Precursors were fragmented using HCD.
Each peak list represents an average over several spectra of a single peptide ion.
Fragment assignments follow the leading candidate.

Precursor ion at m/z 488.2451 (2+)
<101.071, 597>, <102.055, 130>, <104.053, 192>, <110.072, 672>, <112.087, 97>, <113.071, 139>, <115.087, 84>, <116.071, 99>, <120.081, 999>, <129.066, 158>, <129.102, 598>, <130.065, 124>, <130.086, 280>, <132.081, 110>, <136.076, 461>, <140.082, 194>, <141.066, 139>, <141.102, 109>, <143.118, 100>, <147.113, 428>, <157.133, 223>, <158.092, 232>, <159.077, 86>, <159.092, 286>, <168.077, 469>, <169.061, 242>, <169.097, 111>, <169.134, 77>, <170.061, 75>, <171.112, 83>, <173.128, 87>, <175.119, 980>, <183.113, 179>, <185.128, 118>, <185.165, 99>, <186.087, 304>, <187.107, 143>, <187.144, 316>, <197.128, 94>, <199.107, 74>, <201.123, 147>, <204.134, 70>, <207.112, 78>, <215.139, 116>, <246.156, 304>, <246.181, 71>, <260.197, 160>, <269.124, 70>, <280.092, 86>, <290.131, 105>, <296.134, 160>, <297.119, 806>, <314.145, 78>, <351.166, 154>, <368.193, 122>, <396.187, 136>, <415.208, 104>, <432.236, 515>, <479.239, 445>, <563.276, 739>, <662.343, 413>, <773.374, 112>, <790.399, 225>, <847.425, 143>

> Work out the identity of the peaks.
101.071 -> a1 | 104.053 -> Imm-M | 112.087 -> Imm-R-NH3 | 158.092 -> a2 | 159.092 -> Imm-W | 168.077 -> b2-H2O | 169.061 -> b2-NH3 | 170.061 -> b2-NH3 isotope | 175.119 -> y1 | 186.087 -> b2 | 246.156 -> y2 | 296.134 -> b3-H2O | 297.119 -> b3-NH3 | 314.145 -> b3 | 396.187 -> b4-NH3 | 415.208 -> y3-NH3 | 432.236 -> y3 | 479.239 -> precursor-H2O^2+ | 563.276 -> y4 | 662.343 -> y5 | 773.374 -> y6-NH3 | 790.399 -> y6 | 847.425 -> y7

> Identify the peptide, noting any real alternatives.
QGQVMWAR
Estimated probability: 99%

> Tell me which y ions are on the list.
y1, y2, y3, y4, y5, y6 and y7.

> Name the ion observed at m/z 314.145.
m/z 314.145 is assigned as b3, that is, the first 3 residues (QGQ), charge 1+.